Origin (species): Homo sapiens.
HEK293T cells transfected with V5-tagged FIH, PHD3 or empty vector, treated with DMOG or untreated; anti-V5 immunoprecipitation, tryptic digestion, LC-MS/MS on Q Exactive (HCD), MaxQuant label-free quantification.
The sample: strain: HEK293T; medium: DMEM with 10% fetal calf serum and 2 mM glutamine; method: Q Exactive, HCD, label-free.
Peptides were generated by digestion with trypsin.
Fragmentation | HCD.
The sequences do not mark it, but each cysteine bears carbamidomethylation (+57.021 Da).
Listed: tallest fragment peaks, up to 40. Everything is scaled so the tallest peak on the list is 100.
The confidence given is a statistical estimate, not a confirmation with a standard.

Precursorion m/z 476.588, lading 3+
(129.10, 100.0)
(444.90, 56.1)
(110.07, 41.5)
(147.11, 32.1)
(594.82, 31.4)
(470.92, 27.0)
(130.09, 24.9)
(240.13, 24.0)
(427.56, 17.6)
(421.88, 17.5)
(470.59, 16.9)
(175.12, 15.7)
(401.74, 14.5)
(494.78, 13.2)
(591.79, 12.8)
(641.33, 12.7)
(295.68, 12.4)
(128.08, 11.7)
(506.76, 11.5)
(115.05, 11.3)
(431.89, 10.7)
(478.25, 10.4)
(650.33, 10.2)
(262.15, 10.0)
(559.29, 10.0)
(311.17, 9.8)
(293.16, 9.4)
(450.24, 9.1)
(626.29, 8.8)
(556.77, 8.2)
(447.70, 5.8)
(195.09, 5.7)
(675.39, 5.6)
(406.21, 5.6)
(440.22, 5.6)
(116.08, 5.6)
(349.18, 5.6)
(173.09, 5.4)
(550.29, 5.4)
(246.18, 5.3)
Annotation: 147.11 is y(1)+ +K, 246.18 is y(2)+ +V, 401.74 is y(7)++, 494.78 is y(9)++ +AD, 559.29 is y(10)++ +E, 594.82 is y(11)++ +A, 240.13 is b(2)+ +[-17.0265]-QK, 311.17 is b(3)+ +A, 440.22 is b(4)+ +E, 626.29 is b(6)+ +AD, 591.79 is b(11)++, 641.33 is b(12)++ +V, 129.10 is y(1)-H2O+, 130.09 is y(1)-NH3+, 550.29 is y(10)-H2O++, 293.16 is b(3)-H2O+, 470.59 is p-H2O+++, 470.92 is p-NH3+++
Peptide call: [-17.0265]-QKAEADKNDKAVK
Confidence in the match: near certain, 99%
Modifications: cyclisation to pyroglutamate on the N-terminus
Monoisotopic mass: 1426.7416 Da
Explained intensity: 55%
Backbone bonds with an ion: 6 of 12
Observed mass: 1426.742 Da